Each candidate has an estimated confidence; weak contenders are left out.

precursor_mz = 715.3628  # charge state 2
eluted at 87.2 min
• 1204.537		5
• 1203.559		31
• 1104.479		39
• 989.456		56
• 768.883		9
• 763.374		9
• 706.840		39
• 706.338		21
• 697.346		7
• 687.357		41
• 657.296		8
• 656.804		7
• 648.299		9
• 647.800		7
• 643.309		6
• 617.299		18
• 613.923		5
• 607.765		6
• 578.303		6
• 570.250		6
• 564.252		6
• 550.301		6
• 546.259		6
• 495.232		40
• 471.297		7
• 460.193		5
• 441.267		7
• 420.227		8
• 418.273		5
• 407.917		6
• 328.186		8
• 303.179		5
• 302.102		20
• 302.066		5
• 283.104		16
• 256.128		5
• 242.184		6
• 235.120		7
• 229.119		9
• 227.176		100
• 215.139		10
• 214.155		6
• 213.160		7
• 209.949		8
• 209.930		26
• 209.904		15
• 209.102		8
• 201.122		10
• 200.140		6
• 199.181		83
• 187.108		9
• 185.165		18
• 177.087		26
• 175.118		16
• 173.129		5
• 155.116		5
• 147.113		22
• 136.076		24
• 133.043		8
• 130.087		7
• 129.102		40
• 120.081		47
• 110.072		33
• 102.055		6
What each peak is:
ion	m/z
y1	147.113
y3	420.227
y6	763.374
y8	989.456
y8++	495.232
y9	1104.479
y10	1203.559
b2	227.176
b4	441.267
y1-H2O	129.102
y1-NH3	130.087
y2-H2O	242.184
a2	199.181
p-NH3++	706.840
int(LV-CO)	185.165
int(DI-CO)	201.122
int(LV)	213.160
int(DI)	229.119
int(LVD)	328.186
Imm-E	102.055
Imm-C(cam)	133.043
Likeliest peptide: LLVDPEDIDC[Carbamidomethyl]LK, 99%
PTMs: carbamidomethylation on C10 | Formula: C62H104N14O22S | Monoisotopic mass: 1428.7170 Da | Error: -4.2 ppm | Intensity explained: 52% | Cleavages seen: 6 of 11 | Measured neutral mass: 1428.711 Da

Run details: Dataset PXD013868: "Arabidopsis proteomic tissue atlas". The sample derives from Arabidopsis thaliana. Conditions of this sample: strain: Columbia-0; genotype: wild type. The protease used was trypsin. The mass spectrometer used was Q Exactive HF, with HCD as the fragmentation method.